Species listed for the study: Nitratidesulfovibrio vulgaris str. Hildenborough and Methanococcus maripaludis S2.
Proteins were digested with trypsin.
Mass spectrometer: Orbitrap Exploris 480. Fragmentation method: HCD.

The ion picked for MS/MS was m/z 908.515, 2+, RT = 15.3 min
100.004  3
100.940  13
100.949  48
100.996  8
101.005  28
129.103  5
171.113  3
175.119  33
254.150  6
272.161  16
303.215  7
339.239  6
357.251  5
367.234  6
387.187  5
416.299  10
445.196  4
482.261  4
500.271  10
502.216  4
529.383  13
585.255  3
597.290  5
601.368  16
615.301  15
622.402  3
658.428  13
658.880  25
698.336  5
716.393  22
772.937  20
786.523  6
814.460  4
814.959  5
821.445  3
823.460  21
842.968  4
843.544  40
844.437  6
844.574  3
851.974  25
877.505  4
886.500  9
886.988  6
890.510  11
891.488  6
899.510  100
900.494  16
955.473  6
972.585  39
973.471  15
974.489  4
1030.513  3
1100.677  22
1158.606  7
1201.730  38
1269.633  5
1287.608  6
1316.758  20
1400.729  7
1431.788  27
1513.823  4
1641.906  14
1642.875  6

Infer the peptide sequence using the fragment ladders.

Given a precursor m/z of 908.515 and a charge of 2+, the neutral mass equals 1815.015 Da.

y ladder, read from the C-terminal end, beginning with water plus a proton (19.018):
y1 175.119: +156.101 = R
y2 303.215: +128.096 = K
y3 416.299: +113.084 = L/I
y4 529.383: +113.084 = L/I
y5 658.428: +129.045 = E
y6 786.523: +128.095 = K
y7 843.544: +57.021 = G
y8 972.585: +129.041 = E
y9 1100.677: +128.092 = K
y10 1201.730: +101.053 = T
y11 1316.758: +115.028 = D
y12 1431.788: +115.030 = D
Taking the last y ion from MH+ leaves 384.23 = a gap, left open

b ladder (N-terminus first), start = proton (1.007):
b2 171.113: +170.106 = a mass that would fit A + V, or G + L/I
b3 272.161: +101.048 = T
b5 500.271: +228.110 = a mass that would fit D + L/I, or E + V, or M + P
b6 615.301: +115.030 = D
b8 844.437: +229.136 = a mass that would fit K + T
b(n) 1030.513: +186.076 = a mass that would fit W, or A + D, or E + G
b(n) 1158.606: +128.093 = K
b(n) 1400.729: +242.123 = a mass that would fit E + L/I, or K + N
b(n) 1513.823: +113.094 = L/I
b(n) 1641.906: +128.083 = K
Subtract the last b ion from the whole peptide (MH+, less water): 156.11 = R

Joining the ladders at b 272.161 and y 1431.788: 113.08 = L/I

What the steps support is <gap 170.106>TLDDTKEGKELLKR; they leave the rest open. Read L as L or I.

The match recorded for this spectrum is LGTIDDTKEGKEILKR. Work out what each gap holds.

170.106: LG, 170.106 by calculation
Total: 1815.010 Da calculated, 1815.015 Da from the precursor.

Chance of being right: 0.99
Annotated peaks:
mz,ion
899.510,prec-H2O(2+)
843.544,y7
972.585,y8
1201.730,y10
175.119,y1
1431.788,y12
851.974,y15(2+)
658.880,y11(2+)
716.393,y12(2+)
1100.677,y9
823.460,y14(2+)
1316.758,y11
772.937,y13(2+)
601.368,y10(2+)
272.161,b3
615.301,b6
1641.906,b15
658.428,y5
529.383,y4
416.299,y3
500.271,b5
303.215,y2
1158.606,b11
1400.729,b13
844.437,b8
254.150,b3-H2O
955.473,b9-H2O
786.523,y6
367.234,b4-H2O
597.290,b6-H2O
814.959,y14-H2O(2+)+i
387.187,internal GTID
698.336,b7-H2O
1269.633,b12-H2O
814.460,y14-H2O(2+)
842.968,y15-H2O(2+)
1513.823,b14
445.196,internal TIDD
482.261,b5-H2O
171.113,b2
1030.513,b10